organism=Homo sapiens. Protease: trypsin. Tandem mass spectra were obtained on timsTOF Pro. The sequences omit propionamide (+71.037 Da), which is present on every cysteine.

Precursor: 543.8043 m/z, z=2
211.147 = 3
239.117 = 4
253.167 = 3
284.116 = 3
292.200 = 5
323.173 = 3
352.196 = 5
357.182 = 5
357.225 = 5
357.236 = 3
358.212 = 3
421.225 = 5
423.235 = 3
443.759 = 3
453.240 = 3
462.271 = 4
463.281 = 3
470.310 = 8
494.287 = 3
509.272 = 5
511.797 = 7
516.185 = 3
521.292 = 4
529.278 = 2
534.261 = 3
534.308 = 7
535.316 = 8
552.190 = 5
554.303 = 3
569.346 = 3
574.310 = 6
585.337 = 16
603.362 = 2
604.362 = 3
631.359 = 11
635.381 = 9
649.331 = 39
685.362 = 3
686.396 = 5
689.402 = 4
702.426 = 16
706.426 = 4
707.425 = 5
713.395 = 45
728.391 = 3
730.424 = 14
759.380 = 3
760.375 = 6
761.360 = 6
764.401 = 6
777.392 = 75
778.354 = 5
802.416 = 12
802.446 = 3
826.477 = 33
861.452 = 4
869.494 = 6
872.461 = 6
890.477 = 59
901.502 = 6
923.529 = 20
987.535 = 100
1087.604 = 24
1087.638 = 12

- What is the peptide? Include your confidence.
  VPLQDLM[Oxidation]VR
Match confidence: very strong
Other candidates: n/a

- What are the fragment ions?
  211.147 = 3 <?>
239.117 = 4 <?>
253.167 = 3 <?>
284.116 = 3 <?>
292.200 = 5 <b3-H2O>
323.173 = 3 <?>
352.196 = 5 <?>
357.182 = 5 <?>
357.225 = 5 <y3-CH4SO>
357.236 = 3 <?>
358.212 = 3 <?>
421.225 = 5 <y3>
423.235 = 3 <?>
443.759 = 3 <?>
453.240 = 3 <?>
462.271 = 4 <?>
463.281 = 3 <?>
470.310 = 8 <y4-CH4SO>
494.287 = 3 <?>
509.272 = 5 <?>
511.797 = 7 <?>
516.185 = 3 <?>
521.292 = 4 <?>
529.278 = 2 <?>
534.261 = 3 <?>
534.308 = 7 <y4>
535.316 = 8 <?>
552.190 = 5 <?>
554.303 = 3 <?>
569.346 = 3 <?>
574.310 = 6 <?>
585.337 = 16 <y5-CH4SO>
603.362 = 2 <?>
604.362 = 3 <?>
631.359 = 11 <?>
635.381 = 9 <?>
649.331 = 39 <y5>
685.362 = 3 <?>
686.396 = 5 <?>
689.402 = 4 <?>
702.426 = 16 <?>
706.426 = 4 <?>
707.425 = 5 <?>
713.395 = 45 <y6-CH4SO>
728.391 = 3 <?>
730.424 = 14 <?>
759.380 = 3 <y6-H2O>
760.375 = 6 <y6-NH3>
761.360 = 6 <?>
764.401 = 6 <?>
777.392 = 75 <y6>
778.354 = 5 <?>
802.416 = 12 <?>
802.446 = 3 <?>
826.477 = 33 <y7-CH4SO>
861.452 = 4 <?>
869.494 = 6 <?>
872.461 = 6 <y7-H2O>
890.477 = 59 <y7>
901.502 = 6 <?>
923.529 = 20 <y8-CH4SO>
987.535 = 100 <y8>
1087.604 = 24 <?>
1087.638 = 12 <?>

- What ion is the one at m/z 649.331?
  Peak at m/z 649.331, assigned y5: the last 5 residues (DLMVR), charge 1+.

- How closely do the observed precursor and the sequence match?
  The deviation from the calculated m/z of 543.8024 is +3.4 ppm.

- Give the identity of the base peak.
  m/z 987.535 = y8; the last 8 residues (PLQDLMVR), charge 1+.